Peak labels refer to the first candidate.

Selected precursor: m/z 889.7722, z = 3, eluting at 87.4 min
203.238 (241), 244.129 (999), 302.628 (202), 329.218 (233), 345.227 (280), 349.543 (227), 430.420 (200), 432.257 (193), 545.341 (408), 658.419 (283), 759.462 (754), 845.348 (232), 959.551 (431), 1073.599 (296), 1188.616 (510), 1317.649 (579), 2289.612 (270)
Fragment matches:
- 345.227: y3 +AVR
- 432.257: y4 +S
- 545.341: y5 +L
- 658.419: y6 +I
- 759.462: y7 +T
- 959.551: y9 +AE
- 1073.599: y10 +N
- 1188.616: y11 +D
- 1317.649: y12 +E
- 244.129: b3 +TAA
Best candidate: TAAISSEEEFTALEDNAETILSAVR - 90%
Mods: none; Elemental formula: C113H183N29O45; Intensity explained: 75%; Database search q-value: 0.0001; Organism: Aspergillus brasiliensis; Precursor neutral mass: 2666.295 Da; Residues the ladder does not order: T1-A3, I4-L13, A17-E18, A23-R25

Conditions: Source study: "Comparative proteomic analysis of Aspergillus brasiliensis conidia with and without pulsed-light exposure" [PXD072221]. This sample is of Aspergillus brasiliensis CBS 101740 origin. Conditions of this sample: strain: CBS 101740; material: conidia; treatment: pulsed light; dose: 1.24 J/cm2. Enzymatic digestion was performed using trypsin. Acquisition instrument: Q Exactive HF.